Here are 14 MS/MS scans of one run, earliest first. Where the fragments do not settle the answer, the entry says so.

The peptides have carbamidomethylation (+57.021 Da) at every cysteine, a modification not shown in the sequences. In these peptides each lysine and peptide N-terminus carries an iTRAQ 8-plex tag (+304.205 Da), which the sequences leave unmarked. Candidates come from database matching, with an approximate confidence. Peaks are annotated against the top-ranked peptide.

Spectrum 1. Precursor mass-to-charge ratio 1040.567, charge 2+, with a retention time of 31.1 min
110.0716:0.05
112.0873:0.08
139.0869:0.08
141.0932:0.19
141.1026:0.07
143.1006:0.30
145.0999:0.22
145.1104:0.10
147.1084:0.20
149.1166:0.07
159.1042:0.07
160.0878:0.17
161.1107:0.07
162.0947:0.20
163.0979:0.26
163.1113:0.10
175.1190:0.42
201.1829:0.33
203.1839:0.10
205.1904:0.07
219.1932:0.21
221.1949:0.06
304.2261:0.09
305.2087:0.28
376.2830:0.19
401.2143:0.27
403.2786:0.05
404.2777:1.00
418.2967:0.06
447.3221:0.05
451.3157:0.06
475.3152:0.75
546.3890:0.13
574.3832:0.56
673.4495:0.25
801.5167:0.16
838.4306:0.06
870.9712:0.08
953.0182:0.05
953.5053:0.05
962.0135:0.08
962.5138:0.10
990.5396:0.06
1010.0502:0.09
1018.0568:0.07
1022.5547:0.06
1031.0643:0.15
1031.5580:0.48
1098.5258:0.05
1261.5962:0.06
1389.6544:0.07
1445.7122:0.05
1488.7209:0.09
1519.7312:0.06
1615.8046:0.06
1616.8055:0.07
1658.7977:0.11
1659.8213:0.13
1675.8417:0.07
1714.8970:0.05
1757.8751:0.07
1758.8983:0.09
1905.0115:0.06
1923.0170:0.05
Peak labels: 175.1190 y1 +R, 401.2143 y3 +PE, 1675.8417 y15, 838.4306 y15^2, 404.2777 b1 +V, 475.3152 b2 +A, 574.3832 b3 +V, 673.4495 b4 +V, 801.5167 b5 +Q, 1905.0115 b15, 953.0182 b15^2, 953.5053 y8-H2O, 1098.5258 y10-NH3, 1261.5962 y11-NH3, 1389.6544 y12-NH3, 1488.7209 y13-NH3, 1658.7977 y15-NH3, 376.2830 a1, 447.3221 a2, 546.3890 a3, 1031.0643 precursor-H2O^2, 1031.5580 precursor-NH3^2, 112.0873 immonium R-NH3
Plausible peptides: {"VAVVQYSGTGQQRPER picked at isotope +1": 0.80}

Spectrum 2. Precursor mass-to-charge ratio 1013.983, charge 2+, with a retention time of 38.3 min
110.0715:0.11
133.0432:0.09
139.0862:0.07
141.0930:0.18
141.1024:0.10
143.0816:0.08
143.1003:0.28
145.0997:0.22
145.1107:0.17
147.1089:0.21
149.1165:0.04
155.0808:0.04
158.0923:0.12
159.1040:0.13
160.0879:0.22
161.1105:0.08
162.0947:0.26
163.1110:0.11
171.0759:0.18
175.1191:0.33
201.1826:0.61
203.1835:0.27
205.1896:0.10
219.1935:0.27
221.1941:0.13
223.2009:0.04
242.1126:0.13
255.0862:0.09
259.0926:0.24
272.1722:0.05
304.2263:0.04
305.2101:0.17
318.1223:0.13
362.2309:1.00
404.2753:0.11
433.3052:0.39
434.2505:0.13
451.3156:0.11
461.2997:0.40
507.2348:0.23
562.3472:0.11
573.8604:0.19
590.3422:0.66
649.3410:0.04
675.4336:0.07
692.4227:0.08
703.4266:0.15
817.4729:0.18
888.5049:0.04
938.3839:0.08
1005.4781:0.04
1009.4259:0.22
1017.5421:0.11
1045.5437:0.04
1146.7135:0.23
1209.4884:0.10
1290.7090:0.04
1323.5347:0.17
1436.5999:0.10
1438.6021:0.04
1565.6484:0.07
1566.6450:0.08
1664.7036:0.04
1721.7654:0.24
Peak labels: 175.1191 y1 +R, 507.2348 y4 +ATC, 938.3839 y8, 1009.4259 y9 +A, 1209.4884 y11 +AE, 1323.5347 y12 +N, 1436.5999 y13 +I, 1565.6484 y14 +E, 1664.7036 y15 +V, 362.2309 b1 +G, 461.2997 b2 +V, 590.3422 b3 +E, 703.4266 b4 +I, 817.4729 b5 +N, 888.5049 b6 +A, 1017.5421 b7 +E, 158.0923 y1-NH3, 318.1223 y2-NH3, 433.3052 a2, 562.3472 a3, 675.4336 a4, 133.0432 immonium C(cam), 305.2101 cleaved tag, 1566.6450 y14 13C
Plausible peptides: {"GVEINAEAGNMEATCR picked at isotope +1": 0.99}

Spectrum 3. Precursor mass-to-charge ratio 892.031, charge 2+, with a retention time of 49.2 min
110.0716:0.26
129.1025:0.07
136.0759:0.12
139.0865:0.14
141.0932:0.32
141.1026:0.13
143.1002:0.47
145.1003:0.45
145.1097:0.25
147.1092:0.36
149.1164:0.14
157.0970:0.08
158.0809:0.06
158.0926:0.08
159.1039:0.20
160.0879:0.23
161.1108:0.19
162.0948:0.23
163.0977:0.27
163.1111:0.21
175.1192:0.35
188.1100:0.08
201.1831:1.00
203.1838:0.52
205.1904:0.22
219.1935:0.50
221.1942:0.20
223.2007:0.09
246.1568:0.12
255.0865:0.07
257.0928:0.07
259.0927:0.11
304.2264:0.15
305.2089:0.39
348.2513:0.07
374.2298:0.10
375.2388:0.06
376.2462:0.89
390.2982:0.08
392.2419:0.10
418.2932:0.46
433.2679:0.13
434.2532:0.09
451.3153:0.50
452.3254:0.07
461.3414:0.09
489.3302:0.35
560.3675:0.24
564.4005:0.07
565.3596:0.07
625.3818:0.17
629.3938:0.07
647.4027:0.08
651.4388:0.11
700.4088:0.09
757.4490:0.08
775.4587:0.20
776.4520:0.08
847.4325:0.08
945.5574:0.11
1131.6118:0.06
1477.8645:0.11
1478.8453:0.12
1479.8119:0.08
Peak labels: 451.3153 y1 +K, 564.4005 y2 +L, 651.4388 y3 +S, 376.2462 b1 +A, 489.3302 b2 +L, 560.3675 b3 +A, 647.4027 b4 +S, 775.4587 b5 +Q, 1131.6118 b8 +LQD, 629.3938 b4-H2O, 757.4490 b5-H2O, 348.2513 a1, 461.3414 a2, 305.2089 cleaved tag
Plausible peptides: {"ALASQLQDSLK picked at isotope +1": 0.99}

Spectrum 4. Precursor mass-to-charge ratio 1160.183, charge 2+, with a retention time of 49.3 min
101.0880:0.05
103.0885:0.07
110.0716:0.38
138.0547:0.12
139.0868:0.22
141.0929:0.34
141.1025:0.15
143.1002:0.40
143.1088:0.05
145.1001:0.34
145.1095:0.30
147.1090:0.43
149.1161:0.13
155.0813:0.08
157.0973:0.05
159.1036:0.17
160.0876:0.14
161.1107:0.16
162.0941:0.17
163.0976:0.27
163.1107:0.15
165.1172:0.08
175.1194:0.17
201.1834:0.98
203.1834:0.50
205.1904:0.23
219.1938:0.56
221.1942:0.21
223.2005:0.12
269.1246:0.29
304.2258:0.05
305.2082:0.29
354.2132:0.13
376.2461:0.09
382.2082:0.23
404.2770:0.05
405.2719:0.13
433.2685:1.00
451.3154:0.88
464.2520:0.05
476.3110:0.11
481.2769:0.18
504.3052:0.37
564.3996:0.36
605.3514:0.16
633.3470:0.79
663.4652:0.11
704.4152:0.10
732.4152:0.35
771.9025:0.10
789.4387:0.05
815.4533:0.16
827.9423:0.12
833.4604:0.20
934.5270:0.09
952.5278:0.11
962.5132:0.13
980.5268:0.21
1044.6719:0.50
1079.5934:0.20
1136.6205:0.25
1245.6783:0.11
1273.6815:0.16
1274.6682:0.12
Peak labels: 451.3154 y1 +K, 564.3996 y2 +I, 663.4652 y3 +V, 1044.6719 y7, 433.2685 b1 +Q, 504.3052 b2 +A, 633.3470 b3 +E, 732.4152 b4 +V, 833.4604 b5 +T, 980.5268 b6 +F, 1079.5934 b7 +V, 1136.6205 b8 +G, 1273.6815 b9 +H, 827.9423 b13^2, 934.5270 y15-NH3^2, 815.4533 b5-H2O, 962.5132 b6-H2O, 405.2719 a1, 476.3110 a2, 605.3514 a3, 704.4152 a4, 1245.6783 a9, 155.0813 internal-PG, 157.0973 internal-VG, 269.1246 internal-PGN, 382.2082 internal-PGNL, 481.2769 internal-PGNLV, 110.0716 immonium H, 305.2082 cleaved tag
Plausible peptides: {"QAEVTFVGHPGNLVIK picked at isotope +2": 0.99}

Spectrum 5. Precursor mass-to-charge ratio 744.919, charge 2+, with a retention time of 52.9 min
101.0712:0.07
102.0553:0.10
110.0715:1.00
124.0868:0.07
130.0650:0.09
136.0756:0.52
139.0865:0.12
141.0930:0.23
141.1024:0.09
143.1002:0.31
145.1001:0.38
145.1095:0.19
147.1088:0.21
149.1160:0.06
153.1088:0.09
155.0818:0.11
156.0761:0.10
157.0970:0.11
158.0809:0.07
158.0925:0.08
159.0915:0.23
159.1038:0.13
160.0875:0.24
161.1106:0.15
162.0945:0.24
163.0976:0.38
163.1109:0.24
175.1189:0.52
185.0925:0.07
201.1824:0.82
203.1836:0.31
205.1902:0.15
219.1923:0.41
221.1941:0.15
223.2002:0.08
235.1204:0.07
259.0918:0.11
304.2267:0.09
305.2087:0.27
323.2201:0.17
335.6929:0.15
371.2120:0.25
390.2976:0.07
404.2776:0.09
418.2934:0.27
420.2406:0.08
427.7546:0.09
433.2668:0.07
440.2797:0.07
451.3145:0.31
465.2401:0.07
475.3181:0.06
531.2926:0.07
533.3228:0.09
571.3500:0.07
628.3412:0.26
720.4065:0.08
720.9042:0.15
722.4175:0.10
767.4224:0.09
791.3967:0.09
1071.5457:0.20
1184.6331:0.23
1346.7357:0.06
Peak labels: 175.1189 y1 +R, 722.4175 y6, 1071.5457 y9 +GYE, 418.2934 b1 +L, 475.3181 b2 +G, 767.4224 b4 +YE, 158.0925 y1-NH3, 390.2976 a1, 102.0553 immonium E, 136.0756 immonium Y
Plausible peptides: {"LGYEYVTAIR": 0.55}

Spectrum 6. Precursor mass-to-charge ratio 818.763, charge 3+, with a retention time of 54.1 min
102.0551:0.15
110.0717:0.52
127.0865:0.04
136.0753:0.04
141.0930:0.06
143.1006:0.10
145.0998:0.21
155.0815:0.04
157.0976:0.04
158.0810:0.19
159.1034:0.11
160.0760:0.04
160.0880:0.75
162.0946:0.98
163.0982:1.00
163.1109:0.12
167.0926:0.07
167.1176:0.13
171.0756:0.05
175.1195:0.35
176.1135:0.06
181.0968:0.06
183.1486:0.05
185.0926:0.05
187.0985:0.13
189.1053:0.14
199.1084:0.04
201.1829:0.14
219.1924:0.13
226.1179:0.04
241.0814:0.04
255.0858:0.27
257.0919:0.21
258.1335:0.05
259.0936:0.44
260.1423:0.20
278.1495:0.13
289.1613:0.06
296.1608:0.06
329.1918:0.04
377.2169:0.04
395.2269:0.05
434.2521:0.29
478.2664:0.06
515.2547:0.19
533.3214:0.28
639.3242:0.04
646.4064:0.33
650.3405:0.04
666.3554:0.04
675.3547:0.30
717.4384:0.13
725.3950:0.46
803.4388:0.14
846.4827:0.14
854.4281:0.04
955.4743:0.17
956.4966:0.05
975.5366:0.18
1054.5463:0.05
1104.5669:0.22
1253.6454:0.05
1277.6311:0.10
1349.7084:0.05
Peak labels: 175.1195 y1 +R, 289.1613 y2 +N, 515.2547 y4 +PE, 258.1335 y4^2, 725.3950 y6 +PL, 854.4281 y7 +E, 955.4743 y8 +T, 1054.5463 y9 +V, 1349.7084 y12 +PPT, 675.3547 y12^2, 434.2521 b1 +E, 533.3214 b2 +V, 646.4064 b3 +I, 717.4384 b4 +A, 846.4827 b5 +E, 975.5366 b6 +E, 1104.5669 b7 +E, 666.3554 y12-H2O^2, 278.1495 internal-PPT-H2O, 296.1608 internal-PPT, 395.2269 internal-PPTV, 102.0551 immonium E
Plausible peptides: {"EVIAEEEPPTVTEPLPENR picked at isotope +1": 0.99}

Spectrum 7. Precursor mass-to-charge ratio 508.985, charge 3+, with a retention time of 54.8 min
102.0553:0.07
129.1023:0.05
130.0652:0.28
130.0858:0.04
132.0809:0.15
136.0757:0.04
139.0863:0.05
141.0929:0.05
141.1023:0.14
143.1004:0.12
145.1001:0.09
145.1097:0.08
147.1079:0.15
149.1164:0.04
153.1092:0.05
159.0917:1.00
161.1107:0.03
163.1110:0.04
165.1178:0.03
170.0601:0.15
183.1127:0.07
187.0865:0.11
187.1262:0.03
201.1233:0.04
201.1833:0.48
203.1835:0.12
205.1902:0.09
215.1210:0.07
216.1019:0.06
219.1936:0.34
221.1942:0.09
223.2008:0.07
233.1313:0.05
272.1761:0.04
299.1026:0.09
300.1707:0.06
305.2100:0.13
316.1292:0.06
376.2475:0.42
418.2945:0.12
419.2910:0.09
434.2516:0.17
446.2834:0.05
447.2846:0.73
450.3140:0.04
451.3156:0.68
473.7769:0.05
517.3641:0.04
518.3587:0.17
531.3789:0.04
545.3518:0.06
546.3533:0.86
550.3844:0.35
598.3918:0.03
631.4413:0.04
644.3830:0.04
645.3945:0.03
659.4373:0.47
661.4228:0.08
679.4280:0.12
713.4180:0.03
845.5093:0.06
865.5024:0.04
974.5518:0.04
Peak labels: 451.3156 y1 +K, 550.3844 y2 +V, 679.4280 y3 +E, 865.5024 y4 +W, 376.2475 b1 +A, 447.2846 b2 +A, 546.3533 b3 +V, 659.4373 b4 +L, 845.5093 b5 +W, 974.5518 b6 +E, 661.4228 y3-H2O, 419.2910 a2, 518.3587 a3, 631.4413 a4, 272.1761 internal-LW-CO, 300.1707 internal-LW, 316.1292 internal-WE, 102.0553 immonium E, 159.0917 immonium W, 305.2100 cleaved tag
Plausible peptides: {"AAVLWEVK picked at isotope +1": 0.99}

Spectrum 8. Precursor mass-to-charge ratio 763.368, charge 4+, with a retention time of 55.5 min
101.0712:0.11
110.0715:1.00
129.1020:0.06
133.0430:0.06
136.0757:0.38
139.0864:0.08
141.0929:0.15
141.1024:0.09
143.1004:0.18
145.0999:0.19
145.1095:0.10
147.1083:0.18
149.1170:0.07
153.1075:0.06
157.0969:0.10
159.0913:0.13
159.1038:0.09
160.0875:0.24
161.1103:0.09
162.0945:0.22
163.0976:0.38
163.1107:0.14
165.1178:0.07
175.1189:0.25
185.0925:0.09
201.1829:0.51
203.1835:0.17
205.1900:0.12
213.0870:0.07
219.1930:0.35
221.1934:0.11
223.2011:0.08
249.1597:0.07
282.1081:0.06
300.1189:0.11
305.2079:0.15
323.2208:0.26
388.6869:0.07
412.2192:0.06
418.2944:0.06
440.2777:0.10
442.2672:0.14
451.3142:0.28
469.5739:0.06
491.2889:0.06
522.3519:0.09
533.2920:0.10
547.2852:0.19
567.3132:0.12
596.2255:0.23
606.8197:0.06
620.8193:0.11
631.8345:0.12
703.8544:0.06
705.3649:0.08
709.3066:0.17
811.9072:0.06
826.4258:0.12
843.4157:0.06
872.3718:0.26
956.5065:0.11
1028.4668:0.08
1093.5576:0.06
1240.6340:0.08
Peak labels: 175.1189 y1 +R, 596.2255 y4 +CTC, 709.3066 y5 +I, 872.3718 y6 +Y, 1028.4668 y8 +GV, 442.2672 b1 +H, 843.4157 b5, 956.5065 b6 +L, 1093.5576 b7 +H, 547.2852 b7^2, 1240.6340 b8 +F, 620.8193 b8^2, 826.4258 b12^2, 703.8544 b10-H2O^2, 282.1081 internal-PSD-H2O, 300.1189 internal-PSD, 412.2192 internal-PSVQ, 101.0712 immonium Q, 110.0715 immonium H, 133.0430 immonium C(cam), 136.0757 immonium Y
Plausible peptides: {"HQGSELHFPSVQPSDAGVYICTCR picked at isotope +1": 0.90}

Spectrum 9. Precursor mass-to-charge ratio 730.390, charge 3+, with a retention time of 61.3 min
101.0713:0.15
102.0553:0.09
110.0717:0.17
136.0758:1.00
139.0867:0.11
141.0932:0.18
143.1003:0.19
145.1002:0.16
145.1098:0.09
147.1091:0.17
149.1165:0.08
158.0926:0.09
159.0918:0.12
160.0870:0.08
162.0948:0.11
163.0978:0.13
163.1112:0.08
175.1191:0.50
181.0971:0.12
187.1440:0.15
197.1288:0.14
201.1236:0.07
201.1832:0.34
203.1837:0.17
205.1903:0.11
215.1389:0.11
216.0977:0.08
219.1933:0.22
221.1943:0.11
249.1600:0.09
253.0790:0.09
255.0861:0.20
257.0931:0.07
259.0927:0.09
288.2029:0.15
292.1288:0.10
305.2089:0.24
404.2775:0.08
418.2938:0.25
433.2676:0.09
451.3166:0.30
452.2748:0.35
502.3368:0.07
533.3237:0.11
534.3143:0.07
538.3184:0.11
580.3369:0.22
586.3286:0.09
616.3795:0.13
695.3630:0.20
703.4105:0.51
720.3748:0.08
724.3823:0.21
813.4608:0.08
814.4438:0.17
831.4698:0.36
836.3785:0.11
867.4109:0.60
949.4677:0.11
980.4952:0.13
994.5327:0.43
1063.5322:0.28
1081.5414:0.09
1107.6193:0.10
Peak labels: 175.1191 y1 +R, 288.2029 y2 +L, 502.3368 y4 +TI, 616.3795 y5 +N, 703.4105 y6 +S, 831.4698 y7 +Q, 994.5327 y8 +Y, 1107.6193 y9 +L, 452.2748 b1 +F, 580.3369 b2 +Q, 695.3630 b3 +D, 867.4109 b5 +GD, 980.4952 b6 +L, 1081.5414 b7 +T, 158.0926 y1-NH3, 813.4608 y7-H2O, 814.4438 y7-NH3, 1063.5322 b7-H2O, 724.3823 precursor-NH3^3, 187.1440 internal-LT-CO, 197.1288 internal-LT-H2O, 215.1389 internal-LT, 216.0977 internal-QS, 292.1288 internal-YQ, 101.0713 immonium Q, 136.0758 immonium Y
Plausible peptides: {"FQDGDLTLYQSNTILR picked at isotope +1": 0.99}

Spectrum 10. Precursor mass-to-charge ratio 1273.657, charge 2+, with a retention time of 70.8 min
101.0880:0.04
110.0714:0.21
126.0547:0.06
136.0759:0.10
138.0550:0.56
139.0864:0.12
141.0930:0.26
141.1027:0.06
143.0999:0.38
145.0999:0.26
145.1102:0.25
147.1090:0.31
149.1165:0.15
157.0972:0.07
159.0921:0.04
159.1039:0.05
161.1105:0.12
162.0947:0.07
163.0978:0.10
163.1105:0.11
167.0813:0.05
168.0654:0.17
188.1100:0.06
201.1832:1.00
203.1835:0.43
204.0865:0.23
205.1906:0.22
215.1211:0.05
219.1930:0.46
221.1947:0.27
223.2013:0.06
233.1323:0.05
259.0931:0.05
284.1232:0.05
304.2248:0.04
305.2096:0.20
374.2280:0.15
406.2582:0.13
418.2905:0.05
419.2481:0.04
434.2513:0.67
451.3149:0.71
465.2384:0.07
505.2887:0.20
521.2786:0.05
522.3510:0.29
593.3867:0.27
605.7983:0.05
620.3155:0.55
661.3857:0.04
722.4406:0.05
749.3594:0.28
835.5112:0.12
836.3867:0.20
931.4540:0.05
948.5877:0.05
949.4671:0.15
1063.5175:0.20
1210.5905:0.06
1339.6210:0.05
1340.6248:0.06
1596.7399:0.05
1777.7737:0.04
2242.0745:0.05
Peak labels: 451.3149 y1 +K, 522.3510 y2 +A, 593.3867 y3 +A, 835.5112 y5 +LE, 948.5877 y6 +I, 434.2513 b1 +E, 505.2887 b2 +A, 620.3155 b3 +D, 749.3594 b4 +E, 836.3867 b5 +S, 949.4671 b6 +L, 1063.5175 b7 +N, 1210.5905 b8 +F, 1339.6210 b9 +E, 931.4540 b6-H2O, 406.2582 a1, 305.2096 cleaved tag, 1340.6248 b9 13C
Plausible peptides: {"EADESLNFEEQILEAAK picked at isotope +2": 0.55, "EADESLNFEEQ(+0.98)ILEAAK picked at isotope +1": 0.35}
The extra dalton could be deamidation or an isotope peak.

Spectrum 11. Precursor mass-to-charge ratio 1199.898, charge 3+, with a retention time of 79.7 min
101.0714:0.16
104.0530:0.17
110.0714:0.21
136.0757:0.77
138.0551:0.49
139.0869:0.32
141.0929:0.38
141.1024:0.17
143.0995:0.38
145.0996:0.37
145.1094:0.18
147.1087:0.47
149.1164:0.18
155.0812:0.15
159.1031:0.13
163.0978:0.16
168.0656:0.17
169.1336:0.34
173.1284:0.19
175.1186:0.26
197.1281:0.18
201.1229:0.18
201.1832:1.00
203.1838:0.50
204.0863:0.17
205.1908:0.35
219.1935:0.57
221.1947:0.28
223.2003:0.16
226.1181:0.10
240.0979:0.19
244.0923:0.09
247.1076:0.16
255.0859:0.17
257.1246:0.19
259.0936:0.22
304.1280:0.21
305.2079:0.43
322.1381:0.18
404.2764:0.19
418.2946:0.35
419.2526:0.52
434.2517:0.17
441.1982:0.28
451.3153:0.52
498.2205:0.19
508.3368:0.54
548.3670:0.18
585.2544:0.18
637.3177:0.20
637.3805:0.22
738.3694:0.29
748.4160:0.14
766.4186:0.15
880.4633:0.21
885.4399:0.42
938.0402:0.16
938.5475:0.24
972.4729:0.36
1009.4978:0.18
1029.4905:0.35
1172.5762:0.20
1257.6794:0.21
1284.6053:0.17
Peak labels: 451.3153 y1 +K, 508.3368 y2 +G, 637.3805 y3 +E, 766.4186 y4 +E, 880.4633 y5 +N, 1009.4978 y6 +E, 1172.5762 y7 +Y, 419.2526 b1 +N, 637.3177 b3 +SM, 738.3694 b4 +T, 885.4399 b5 +F, 972.4729 b6 +S, 1029.4905 b7 +G, 748.4160 y4-H2O, 304.1280 internal-GYT-H2O, 322.1381 internal-GYT, 441.1982 internal-PVED, 101.0714 immonium Q, 104.0530 immonium M, 136.0757 immonium Y, 305.2079 cleaved tag
Plausible peptides: {"NSMTFSGPVEDMFGYTVQQYENEEGK picked at isotope +2": 0.95}

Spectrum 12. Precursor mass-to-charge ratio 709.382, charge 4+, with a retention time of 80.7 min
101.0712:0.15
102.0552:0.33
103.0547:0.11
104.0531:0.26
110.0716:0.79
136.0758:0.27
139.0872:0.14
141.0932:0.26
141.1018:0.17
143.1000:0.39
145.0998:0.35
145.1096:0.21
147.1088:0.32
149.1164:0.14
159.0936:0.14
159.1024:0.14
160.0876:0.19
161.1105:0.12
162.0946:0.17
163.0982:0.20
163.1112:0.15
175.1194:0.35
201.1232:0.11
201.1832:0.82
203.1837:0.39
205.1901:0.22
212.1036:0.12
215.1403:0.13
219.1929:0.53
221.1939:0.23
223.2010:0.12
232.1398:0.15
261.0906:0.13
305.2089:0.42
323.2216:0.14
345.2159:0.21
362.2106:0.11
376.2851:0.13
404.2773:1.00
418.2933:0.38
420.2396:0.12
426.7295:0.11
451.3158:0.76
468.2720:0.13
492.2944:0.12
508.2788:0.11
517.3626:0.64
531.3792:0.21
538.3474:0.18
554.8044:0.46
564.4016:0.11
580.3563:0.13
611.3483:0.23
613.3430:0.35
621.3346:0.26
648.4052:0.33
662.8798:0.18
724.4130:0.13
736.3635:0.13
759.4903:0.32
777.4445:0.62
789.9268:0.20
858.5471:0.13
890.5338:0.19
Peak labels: 175.1194 y1 +R, 232.1398 y2 +G, 492.2944 y4 +FL, 621.3346 y5 +E, 736.3635 y6 +D, 613.3430 y8^2 +GK, 662.8798 y9^2 +V, 404.2773 b1 +V, 517.3626 b2 +I, 648.4052 b3 +M, 777.4445 b4 +E, 890.5338 b5 +L, 376.2851 a1, 101.0712 immonium Q, 102.0552 immonium E, 104.0531 immonium M
Plausible peptides: {"VIMELFDNDQVGKDEFLGR picked at isotope +1": 0.95}

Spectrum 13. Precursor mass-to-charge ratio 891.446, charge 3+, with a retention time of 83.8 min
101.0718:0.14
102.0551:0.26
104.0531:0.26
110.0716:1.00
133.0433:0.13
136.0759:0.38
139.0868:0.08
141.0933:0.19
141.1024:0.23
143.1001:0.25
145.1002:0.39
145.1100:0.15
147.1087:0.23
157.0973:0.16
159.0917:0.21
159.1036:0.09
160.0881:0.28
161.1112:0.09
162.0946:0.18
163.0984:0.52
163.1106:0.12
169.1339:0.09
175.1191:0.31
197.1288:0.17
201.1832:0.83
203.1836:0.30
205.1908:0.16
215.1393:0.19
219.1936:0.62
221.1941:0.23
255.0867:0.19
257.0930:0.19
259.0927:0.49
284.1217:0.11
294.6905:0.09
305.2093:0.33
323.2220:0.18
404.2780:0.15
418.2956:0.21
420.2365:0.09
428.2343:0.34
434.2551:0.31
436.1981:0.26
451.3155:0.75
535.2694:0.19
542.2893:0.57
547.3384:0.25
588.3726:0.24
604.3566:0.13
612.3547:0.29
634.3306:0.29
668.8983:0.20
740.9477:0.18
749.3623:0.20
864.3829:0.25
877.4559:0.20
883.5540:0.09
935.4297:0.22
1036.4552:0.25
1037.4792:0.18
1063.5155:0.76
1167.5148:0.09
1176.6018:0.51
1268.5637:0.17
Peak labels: 175.1191 y1 +R, 436.1981 y3 +CT, 535.2694 y4 +V, 634.3306 y5 +V, 749.3623 y6 +D, 864.3829 y7 +D, 935.4297 y8 +A, 1167.5148 y10 +MT, 1268.5637 y11 +T, 434.2551 b1 +E, 547.3384 b2 +L, 877.4559 b5 +TND, 1063.5155 b7 +GE, 1176.6018 b8 +L, 102.0551 immonium E, 104.0531 immonium M, 133.0433 immonium C(cam)
Plausible peptides: {"ELTNDGELILTMTADDVVCTR picked at isotope +2": 0.99}

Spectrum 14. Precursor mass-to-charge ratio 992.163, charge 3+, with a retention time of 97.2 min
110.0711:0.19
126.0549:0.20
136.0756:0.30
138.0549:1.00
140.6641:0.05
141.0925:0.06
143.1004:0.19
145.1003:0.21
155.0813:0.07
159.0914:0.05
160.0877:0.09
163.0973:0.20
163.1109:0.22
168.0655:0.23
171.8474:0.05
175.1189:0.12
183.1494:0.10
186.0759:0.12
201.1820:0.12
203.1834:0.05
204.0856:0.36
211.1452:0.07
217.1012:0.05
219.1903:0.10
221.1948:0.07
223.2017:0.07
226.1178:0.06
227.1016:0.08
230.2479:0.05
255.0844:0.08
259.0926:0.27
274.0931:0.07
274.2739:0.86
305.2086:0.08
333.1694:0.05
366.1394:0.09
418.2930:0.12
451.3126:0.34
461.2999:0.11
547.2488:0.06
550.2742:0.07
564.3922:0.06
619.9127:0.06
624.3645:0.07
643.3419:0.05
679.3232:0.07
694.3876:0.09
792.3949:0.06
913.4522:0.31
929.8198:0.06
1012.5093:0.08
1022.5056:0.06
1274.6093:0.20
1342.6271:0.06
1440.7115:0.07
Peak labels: 175.1189 y1 +R, 550.2742 y4 +MFP, 679.3232 y5 +E, 792.3949 y6 +L, 1342.6271 y11, 461.2999 b2 +GV, 624.3645 b3 +Y, 913.4522 b6 +SSD, 1012.5093 b7 +V, 1274.6093 b9 +FD, 1022.5056 y17-NH3^2, 136.0756 immonium Y, 305.2086 cleaved tag
Plausible peptides: {"GVYSSDVFDIFPGTYQTLEMFPR picked at isotope +1": 0.90}

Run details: The sample originates from Homo sapiens. The sample: material: uterosacral ligament connective tissue. Protease for the digest: trypsin. Mass spectrometer: Q Exactive.